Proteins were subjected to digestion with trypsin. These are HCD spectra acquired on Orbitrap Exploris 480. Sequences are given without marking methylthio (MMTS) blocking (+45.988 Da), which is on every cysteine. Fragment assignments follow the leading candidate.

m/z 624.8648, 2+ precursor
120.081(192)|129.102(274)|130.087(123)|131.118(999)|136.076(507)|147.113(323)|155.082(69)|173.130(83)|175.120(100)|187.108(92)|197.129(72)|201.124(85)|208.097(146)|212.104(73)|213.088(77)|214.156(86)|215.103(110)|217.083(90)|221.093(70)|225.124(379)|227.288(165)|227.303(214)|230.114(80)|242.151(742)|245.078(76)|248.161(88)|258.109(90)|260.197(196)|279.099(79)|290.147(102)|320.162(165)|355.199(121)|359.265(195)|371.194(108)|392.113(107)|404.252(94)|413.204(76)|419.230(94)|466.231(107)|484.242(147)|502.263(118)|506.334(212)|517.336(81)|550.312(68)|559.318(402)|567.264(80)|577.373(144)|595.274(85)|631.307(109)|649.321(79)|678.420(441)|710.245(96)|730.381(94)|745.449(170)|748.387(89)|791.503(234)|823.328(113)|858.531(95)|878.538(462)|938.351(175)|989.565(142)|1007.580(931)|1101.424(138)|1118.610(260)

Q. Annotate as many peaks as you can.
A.
120.081	imm F
129.102	y1-H2O
130.087	y1-NH3
147.113	y1
173.130	int SL-CO
201.124	int SL
214.156	a2
217.083	int ES
225.124	b2-NH3
230.114	int QE-CO
242.151	b2
258.109	int QE
260.197	y2
320.162	int TAF
359.265	y3
371.194	b3
419.230	int TAFV
506.334	y4
559.318	y10-H2O^2+
577.373	y5
678.420	y6
791.503	y7
878.538	y8
989.565	y9-H2O
1007.580	y9
1118.610	y10-NH3

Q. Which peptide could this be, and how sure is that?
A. {"LQESLTAFVLK": "99%"}